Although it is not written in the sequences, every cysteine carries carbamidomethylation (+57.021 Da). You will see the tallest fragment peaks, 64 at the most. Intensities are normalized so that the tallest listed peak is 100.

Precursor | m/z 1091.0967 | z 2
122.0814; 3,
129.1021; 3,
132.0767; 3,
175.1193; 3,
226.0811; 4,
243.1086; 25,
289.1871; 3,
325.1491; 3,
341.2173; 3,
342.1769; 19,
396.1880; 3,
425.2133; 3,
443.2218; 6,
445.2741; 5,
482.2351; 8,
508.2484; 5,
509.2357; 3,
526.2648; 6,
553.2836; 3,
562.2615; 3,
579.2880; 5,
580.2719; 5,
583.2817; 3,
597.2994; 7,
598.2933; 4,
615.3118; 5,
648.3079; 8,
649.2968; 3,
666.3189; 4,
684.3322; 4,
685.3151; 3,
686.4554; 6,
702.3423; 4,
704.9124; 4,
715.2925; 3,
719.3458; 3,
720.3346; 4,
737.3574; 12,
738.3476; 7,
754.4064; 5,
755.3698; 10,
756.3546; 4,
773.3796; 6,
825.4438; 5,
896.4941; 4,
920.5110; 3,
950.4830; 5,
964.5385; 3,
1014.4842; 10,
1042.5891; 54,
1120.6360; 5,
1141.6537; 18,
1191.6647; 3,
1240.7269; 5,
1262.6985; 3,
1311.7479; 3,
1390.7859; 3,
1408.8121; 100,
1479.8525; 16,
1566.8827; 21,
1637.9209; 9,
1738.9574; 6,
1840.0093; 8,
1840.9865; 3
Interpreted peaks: 289.1871 = y3; 445.2741 = y5; 686.4554 = y7; 1042.5891 = y11; 1141.6537 = y12; 1240.7269 = y13; 1408.8121 = y15; 704.9124 = y15++; 1479.8525 = y16; 1566.8827 = y17; 1637.9209 = y18; 1738.9574 = y19; 1840.0093 = y20; 920.5110 = y20++; 243.1086 = b2; 342.1769 = b3; 443.2218 = b4; 615.3118 = b6; 702.3423 = b7; 773.3796 = b8; 129.1021 = y1-H2O; 226.0811 = b2-NH3; 325.1491 = b3-NH3; 425.2133 = b4-H2O; 526.2648 = b5-H2O; 597.2994 = b6-H2O; 684.3322 = b7-H2O; 685.3151 = b7-NH3; 755.3698 = b8-H2O; 756.3546 = b8-NH3; 341.2173 = int IGVA
Candidate peptides:
- NQVTTASAPAVVPSGDKIGVAAK (prob. 0.99)
Molecular formula: C94H161N27O32; Calculated mass: 2180.1801 Da; Mass error: -0.6 ppm; Matched intensity: 72%; Backbone bonds with an ion: 13 of 22; Order taken from the database: N1-Q2, P9-A10, P13-D16, K17-I18, G19-V20, A21-K23

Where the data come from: The protease here was trypsin. Fragmentation | HCD.